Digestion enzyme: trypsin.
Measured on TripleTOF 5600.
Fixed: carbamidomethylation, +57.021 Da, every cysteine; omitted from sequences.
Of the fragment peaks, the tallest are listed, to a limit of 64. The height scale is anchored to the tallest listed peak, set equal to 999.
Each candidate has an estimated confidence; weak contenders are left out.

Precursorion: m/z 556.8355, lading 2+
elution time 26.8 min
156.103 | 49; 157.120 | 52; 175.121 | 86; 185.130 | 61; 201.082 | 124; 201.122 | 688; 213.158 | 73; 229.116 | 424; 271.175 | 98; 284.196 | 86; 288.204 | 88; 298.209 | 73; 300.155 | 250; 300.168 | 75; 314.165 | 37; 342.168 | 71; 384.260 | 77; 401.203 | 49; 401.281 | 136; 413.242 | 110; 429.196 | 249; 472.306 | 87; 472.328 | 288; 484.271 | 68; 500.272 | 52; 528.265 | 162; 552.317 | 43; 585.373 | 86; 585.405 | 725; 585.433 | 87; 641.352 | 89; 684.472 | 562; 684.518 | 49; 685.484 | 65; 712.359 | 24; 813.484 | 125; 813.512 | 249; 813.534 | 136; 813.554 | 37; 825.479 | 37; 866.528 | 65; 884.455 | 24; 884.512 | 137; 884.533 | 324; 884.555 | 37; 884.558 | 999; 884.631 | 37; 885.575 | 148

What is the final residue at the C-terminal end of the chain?
R (arginine).

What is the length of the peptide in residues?
10 residues long.

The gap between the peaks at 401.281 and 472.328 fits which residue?
Peak-to-peak difference 71.047; matches alanine (A), residue mass 71.037.

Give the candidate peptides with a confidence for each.
1. DIAEVIALLR (99%)

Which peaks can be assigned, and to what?
175.121 → y1
185.130 → int IA
201.122 → a2
213.158 → int VI
229.116 → b2
271.175 → y2-NH3
284.196 → int VIA
288.204 → y2
298.209 → int IAL
300.155 → b3
384.260 → y3-NH3
401.203 → a4
401.281 → y3
429.196 → b4
472.328 → y4
500.272 → a5
528.265 → b5
585.405 → y5
641.352 → b6
684.472 → y6
813.512 → y7
825.479 → b8
884.558 → y8

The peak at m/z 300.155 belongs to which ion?
The annotation at m/z 300.155 is b3, which stands for the first 3 residues (DIA), charge 1+.

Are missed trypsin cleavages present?
No site was missed.

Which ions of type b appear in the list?
b2, b3, b4, b5, b6 and b8.

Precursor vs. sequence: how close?
Since the calculated m/z is 556.8373, the error works out to -3.3 ppm.